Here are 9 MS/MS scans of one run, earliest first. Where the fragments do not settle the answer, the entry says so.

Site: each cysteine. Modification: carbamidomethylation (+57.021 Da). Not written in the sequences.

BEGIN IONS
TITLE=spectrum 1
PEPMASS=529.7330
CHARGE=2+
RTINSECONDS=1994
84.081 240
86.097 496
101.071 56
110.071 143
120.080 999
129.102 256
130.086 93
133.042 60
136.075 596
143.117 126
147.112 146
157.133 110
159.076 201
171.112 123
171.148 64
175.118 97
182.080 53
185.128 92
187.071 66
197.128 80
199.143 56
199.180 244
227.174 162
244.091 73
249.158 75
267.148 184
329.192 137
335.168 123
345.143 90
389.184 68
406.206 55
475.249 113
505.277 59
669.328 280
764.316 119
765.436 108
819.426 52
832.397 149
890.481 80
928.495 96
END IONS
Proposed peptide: FFNEDQMK
Confidence: 0.60
Lower-ranked matches: something else, 0.40
Peak assignments:
84.08: imm K-NH3
101.07: imm Q
120.08: imm F
129.10: y(1)-H2O
130.09: y(1)-NH3
147.11: y(1)
267.15: a(2)
389.18: y(3)-NH3
406.21: y(3)
764.32: y(6)

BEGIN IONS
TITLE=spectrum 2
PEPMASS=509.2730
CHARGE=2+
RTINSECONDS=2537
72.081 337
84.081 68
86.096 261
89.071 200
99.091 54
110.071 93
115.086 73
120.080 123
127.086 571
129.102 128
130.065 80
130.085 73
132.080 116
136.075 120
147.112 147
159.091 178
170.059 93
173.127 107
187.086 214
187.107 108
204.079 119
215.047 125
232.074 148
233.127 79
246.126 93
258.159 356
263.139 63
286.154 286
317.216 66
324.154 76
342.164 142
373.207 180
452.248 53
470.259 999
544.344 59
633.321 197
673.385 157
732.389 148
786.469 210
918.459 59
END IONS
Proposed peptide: VWVYPPEK
Confidence: 0.85
Lower-ranked matches: something else, 0.15
Theoretical neutral mass: 1016.5331 Da
Error: -1.6 ppm
Peak assignments:
72.08: imm V
84.08: imm K-NH3
129.10: y(1)-H2O
130.09: y(1)-NH3
136.08: imm Y
147.11: y(1)
159.09: imm W
258.16: a(2)
263.14: internal-VY
286.15: b(2)
324.15: internal-PPE
373.21: y(3)
452.25: y(4)-H2O
470.26: y(4)
633.32: y(5)
732.39: y(6)
918.46: y(7)

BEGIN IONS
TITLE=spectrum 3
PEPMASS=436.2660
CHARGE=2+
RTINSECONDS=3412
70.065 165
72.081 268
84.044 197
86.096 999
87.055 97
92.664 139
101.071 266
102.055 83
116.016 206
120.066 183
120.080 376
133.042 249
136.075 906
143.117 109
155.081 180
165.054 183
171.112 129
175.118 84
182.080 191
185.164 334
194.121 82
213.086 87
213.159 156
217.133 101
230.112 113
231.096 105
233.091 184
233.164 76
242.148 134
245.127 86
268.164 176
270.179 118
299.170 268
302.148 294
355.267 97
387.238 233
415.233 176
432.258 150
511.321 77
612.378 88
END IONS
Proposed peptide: LVGIQIQT
Confidence: 0.45
Lower-ranked matches: something else, 0.55
Peak assignments:
72.08: imm V
84.04: imm Q-NH3
86.10: imm L/I
101.07: imm Q
102.06: y(1)-H2O
120.07: y(1)
185.16: a(2)
213.16: b(2)
230.11: y(2)-H2O
231.10: y(2)-NH3
270.18: b(3)
299.17: internal-GIQ
511.32: b(5)

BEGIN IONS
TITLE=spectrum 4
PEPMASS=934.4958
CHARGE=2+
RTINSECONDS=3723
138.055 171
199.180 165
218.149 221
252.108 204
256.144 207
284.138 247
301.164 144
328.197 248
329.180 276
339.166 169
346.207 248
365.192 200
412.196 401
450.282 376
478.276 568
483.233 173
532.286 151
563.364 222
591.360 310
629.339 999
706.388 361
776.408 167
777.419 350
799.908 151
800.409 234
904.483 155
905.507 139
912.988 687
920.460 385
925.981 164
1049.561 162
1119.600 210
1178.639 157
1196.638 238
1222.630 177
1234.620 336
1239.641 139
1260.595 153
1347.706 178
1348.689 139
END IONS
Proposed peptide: ILGGHLDAK(+43.01)GSFPWQAK
Confidence: 0.80
Lower-ranked matches: (+43.01)-ILGGHLDAKGSFPWQAK, 0.10
Same sequence; the site is what is uncertain.
Peak assignments, assuming the first:
199.18: a(2)
218.15: y(2)
252.11: internal-GGH
256.14: internal-PW-CO
284.14: internal-PW
328.20: y(3)-H2O
329.18: y(3)-NH3
346.21: y(3)
365.19: internal-LGGH
412.20: internal-PWQ
450.28: a(5)
478.28: b(5)
483.23: internal-PWQA
532.29: y(4)
563.36: a(6)
591.36: b(6)
629.34: y(5)
706.39: b(7)
776.41: y(6)
777.42: b(8)
920.46: y(8)
925.98: prec-NH3++
1239.64: b(12)
1260.60: y(11)-NH3

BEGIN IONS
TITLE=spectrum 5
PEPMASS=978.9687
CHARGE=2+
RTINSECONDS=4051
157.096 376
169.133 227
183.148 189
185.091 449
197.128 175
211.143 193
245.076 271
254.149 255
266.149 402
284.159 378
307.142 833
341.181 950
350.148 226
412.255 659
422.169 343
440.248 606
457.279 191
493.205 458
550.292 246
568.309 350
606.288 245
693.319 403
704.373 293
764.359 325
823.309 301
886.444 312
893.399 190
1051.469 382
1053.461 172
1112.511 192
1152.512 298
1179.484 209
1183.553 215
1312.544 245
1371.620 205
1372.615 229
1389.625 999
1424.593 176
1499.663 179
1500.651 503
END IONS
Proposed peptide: SPVGVQPILNEHTFCAGM
Confidence: 0.90
Theoretical neutral mass: 1955.9234 Da
Error: -0.3 ppm
Organism: Homo sapiens
Peak assignments:
157.10: a(2)
169.13: internal-PV-CO
183.15: internal-PI-CO
185.09: b(2)
197.13: internal-PV
211.14: internal-PI
254.15: internal-PVG
266.15: b(3)-H2O
284.16: b(3)
341.18: b(4)
412.26: a(5)
440.25: b(5)
550.29: b(6)-H2O
568.31: b(6)
704.37: internal-PILNEH
1179.48: y(10)
1371.62: y(12)-H2O
1372.62: y(12)-H2O 13C
1389.63: y(12)
1499.66: y(13)-H2O
1500.65: y(13)-NH3

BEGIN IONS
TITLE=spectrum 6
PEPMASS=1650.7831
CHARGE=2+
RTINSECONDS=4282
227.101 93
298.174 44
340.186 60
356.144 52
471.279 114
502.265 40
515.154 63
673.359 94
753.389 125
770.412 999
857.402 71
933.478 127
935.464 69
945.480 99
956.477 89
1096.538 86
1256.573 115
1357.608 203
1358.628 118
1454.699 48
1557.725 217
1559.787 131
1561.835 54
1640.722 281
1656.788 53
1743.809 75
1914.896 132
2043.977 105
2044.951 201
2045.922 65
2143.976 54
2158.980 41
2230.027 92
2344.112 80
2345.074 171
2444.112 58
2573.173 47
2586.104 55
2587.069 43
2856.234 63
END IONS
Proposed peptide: SPIFGPEEVN(+0.98)SVEGNSVSITCYYPPTSVNR
Confidence: 0.45
Lower-ranked matches: SPIFGPEEVNSVEGNSVSITCYYPPTSVNR as its M+1 isotope, 0.35; something else, 0.20
Either deamidation, or the instrument picked a heavier isotope.
Peak assignments, assuming the first:
227.10: internal-PE
298.17: b(3)
356.14: internal-PEE
502.27: b(5)
673.36: y(6)
753.39: y(7)-NH3
770.41: y(7)
857.40: b(8)
933.48: y(8)
956.48: b(9)
1096.54: y(9)
1256.57: y(10)
1357.61: y(11)
1557.73: b(15)
1656.79: y(14)
1743.81: b(17)
1914.90: y(17)
2043.98: y(18)
2044.95: b(20)
2230.03: y(20)
2345.07: y(21)
2444.11: y(22)
2573.17: y(23)

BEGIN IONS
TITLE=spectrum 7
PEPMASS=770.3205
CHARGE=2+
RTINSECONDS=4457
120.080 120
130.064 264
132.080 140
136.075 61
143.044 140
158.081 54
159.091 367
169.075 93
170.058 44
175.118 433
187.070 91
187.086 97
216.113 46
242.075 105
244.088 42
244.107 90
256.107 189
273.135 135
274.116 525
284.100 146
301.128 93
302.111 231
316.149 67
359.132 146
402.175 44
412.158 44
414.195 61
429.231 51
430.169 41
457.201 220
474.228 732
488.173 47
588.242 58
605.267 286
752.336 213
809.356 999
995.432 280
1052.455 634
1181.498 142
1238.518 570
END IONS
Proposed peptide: N(+0.98)WGEGWGFMPSDR
Confidence: 0.98
Theoretical neutral mass: 1538.6249 Da
Error: +1.0 ppm
Peak assignments:
120.08: imm F
159.09: imm W
175.12: y(1)
187.07: internal-GE
216.11: internal-WG-CO
244.11: internal-WG
274.12: a(2)
284.10: b(2)-H2O
301.13: internal-GWG
302.11: b(2)
359.13: b(3)
430.17: internal-WGEG
457.20: y(4)-NH3
474.23: y(4)
488.17: b(4)
588.24: y(5)-NH3
605.27: y(5)
752.34: y(6)
809.36: y(7)
995.43: y(8)
1052.46: y(9)
1181.50: y(10)
1238.52: y(11)

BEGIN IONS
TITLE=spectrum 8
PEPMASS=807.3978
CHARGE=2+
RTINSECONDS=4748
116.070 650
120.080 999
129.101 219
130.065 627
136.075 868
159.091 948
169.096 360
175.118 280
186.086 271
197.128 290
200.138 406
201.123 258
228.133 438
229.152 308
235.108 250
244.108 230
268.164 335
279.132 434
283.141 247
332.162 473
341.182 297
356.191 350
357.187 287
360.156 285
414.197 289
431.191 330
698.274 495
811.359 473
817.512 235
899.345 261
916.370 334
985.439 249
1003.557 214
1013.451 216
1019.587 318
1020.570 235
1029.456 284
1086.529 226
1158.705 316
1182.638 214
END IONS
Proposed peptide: FAPDNEQNILWGLP
Confidence: 0.85
Lower-ranked matches: something else, 0.15
Theoretical neutral mass: 1612.7886 Da
Error: -4.7 ppm
Organism: Homo sapiens
Peak assignments:
116.07: y(1)
120.08: imm F
159.09: imm W
229.15: y(2)
268.16: y(3)-H2O
356.19: internal-QNI
357.19: internal-LWG
431.19: b(4)
698.27: internal-PDNEQN
899.35: b(8)-NH3
916.37: b(8)
1029.46: b(9)

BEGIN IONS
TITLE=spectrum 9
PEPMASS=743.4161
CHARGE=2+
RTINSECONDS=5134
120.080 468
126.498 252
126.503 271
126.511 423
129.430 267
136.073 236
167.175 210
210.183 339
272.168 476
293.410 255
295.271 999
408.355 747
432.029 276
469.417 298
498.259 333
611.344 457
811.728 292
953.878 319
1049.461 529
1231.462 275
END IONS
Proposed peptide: no peptide assigned

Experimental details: The sample was sourced from Homo sapiens. Conditions of this sample: material: saliva. Digestion of the proteins employed trypsin. Precursors were fragmented using HCD; instrument: Q Exactive.